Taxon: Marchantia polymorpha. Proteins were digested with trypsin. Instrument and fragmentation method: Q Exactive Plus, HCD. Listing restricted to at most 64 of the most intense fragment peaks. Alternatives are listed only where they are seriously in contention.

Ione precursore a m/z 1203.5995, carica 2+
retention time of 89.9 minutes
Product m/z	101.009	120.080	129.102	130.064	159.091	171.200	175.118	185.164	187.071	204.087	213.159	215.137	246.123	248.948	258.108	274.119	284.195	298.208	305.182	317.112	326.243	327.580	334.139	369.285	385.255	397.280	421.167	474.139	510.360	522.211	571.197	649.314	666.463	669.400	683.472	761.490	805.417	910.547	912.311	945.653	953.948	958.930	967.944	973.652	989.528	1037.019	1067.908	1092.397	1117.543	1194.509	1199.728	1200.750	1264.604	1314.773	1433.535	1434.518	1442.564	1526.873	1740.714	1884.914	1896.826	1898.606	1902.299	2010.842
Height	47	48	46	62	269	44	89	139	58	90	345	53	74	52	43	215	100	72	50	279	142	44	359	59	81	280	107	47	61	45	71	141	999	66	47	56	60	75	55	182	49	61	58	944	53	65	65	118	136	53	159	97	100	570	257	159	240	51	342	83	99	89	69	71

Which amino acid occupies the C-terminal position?
It is glutamate (E).

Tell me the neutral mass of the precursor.
2405.184 Da, calculated as (m/z − 1.00728) × 2.

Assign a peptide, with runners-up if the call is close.
VLIALRPPLPEDPNEDDTSWE, confident

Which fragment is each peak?
b6	666.46
b9	973.65
b12	1314.77
y2	334.14
b2	213.16
y15	1740.71
b4	397.28
immonium W	159.09
y12	1433.54
internal SW	274.12
a9	945.65
b11	1199.73
b3	326.24
internal PPLPED	649.31
a2	185.16
y9	1092.40
y3	421.17
y16	1896.83
internal SW-CO	246.12
internal LIA	298.21
internal PNEDD	571.20
b19²⁺	1037.02
b5	510.36
a4	369.29
y4	522.21

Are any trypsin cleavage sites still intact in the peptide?
No site was missed.